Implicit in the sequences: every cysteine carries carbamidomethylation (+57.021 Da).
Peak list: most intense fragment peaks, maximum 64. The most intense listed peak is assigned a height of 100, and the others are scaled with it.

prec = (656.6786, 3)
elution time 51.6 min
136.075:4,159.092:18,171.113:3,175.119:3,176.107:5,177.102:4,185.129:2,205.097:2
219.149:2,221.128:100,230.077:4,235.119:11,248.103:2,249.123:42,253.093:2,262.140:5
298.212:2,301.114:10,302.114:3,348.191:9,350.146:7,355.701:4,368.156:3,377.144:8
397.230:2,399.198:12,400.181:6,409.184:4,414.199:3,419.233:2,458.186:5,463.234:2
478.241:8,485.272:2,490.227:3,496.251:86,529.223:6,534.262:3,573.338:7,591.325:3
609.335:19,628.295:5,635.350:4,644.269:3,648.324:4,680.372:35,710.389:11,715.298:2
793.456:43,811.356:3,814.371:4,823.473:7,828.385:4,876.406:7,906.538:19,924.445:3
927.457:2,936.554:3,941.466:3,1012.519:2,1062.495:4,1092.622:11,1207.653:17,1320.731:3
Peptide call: TFVANDLDWLLALPHDK - 99%
Modified residues: none
Molecular formula: C92H138N22O26
Precursor error: -0.7 ppm
Explained intensity: 81%
Source protein: Activating signal cointegrator 1 complex subunit 2 (ASCC2, Q9H1I8)
Species: Homo sapiens
Precursor neutral mass: 1967.014 Da
Residues the ladder does not order: T1-F2, N5-D6, D16-K17
Ions assigned:
159.092: imm(W)
171.113: VA internal
185.129: LA internal
221.128: a2
230.077: ND internal
235.119: PH internal
249.123: b2
253.093: HD internal
262.140: y2
298.212: LLA internal
301.114: AND internal
302.114: DW internal
348.191: b3
350.146: PHD internal
397.230: y7(2+)
399.198: y3
400.181: VAND internal
414.199: ANDL internal
419.233: b4
458.186: NDLD internal
478.241: y4-18
496.251: y4
591.325: y5-18
609.335: y5
680.372: y6
793.456: y7
876.406: b8
906.538: y8
1062.495: b9
1092.622: y9
1207.653: y10
1320.731: y11

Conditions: Organism of origin: Homo sapiens. Recorded for this sample: run type: fraction series; strain: Hep3B; material: cells; health: hepatocellular carcinoma; method: Q Exactive, data-dependent LC-MS/MS; fraction: fraction 14. Fragmentation used: HCD.